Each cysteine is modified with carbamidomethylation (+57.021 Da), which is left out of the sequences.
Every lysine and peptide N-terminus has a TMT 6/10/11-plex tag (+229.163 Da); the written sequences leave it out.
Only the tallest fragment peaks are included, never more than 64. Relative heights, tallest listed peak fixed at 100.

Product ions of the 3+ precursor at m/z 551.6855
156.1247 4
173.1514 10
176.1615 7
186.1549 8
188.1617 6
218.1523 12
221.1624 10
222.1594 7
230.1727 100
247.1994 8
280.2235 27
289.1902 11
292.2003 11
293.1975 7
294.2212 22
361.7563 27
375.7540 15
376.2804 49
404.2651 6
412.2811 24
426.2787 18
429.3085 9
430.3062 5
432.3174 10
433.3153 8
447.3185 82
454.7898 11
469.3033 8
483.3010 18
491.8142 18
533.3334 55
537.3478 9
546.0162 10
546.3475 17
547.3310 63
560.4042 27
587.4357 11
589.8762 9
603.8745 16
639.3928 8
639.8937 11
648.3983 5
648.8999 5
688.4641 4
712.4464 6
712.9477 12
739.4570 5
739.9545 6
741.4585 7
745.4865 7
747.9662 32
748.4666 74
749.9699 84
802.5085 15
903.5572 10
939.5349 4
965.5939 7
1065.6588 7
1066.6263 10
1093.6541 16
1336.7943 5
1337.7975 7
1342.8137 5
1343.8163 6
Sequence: KYTGGQIAK
Certainty: 0.99
Modifications: only the fixed ones; Formula: C67[13C]12H132N15[15N]3O19; Error: +7.1 ppm; Matched intensity: 50%; Taxon: Desulfitobacterium hafniense; Observed mass: 1652.035 Da; Order not shown by the fragments: none
Fragment annotation: 230.1727 is intact tag; 447.3185 is y2; 547.3310 is b6 2+; 376.2804 is y1; 560.4042 is y3; 294.2212 is b1 2+; 426.2787 is b3 2+; 483.3010 is b5 2+; 546.3475 is precursor-NH3 3+ isotope; 1093.6541 is b6; 603.8745 is b7 2+; 375.7540 is b2 2+; 802.5085 is y6; 454.7898 is b4 2+; 587.4357 is b1; 639.8937 is b8 2+ isotope; 1066.6263 is y8; 903.5572 is y7; 546.0162 is precursor-NH3 3+; 429.3085 is y2-H2O; 639.3928 is b8 2+; 965.5939 is b5; 1065.6588 is a6; 745.4865 is y5; 688.4641 is y4

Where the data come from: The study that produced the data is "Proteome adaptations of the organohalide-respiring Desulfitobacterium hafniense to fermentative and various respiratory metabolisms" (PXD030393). The sample comes from Desulfitobacterium hafniense DCB-2. Conditions of this sample: strain: DCB-2; material: cells; extract: OFF-Gel peptide fraction; fraction: 12. Proteolytic enzyme: trypsin. How were the spectra acquired? On Orbitrap Fusion Lumos, using HCD.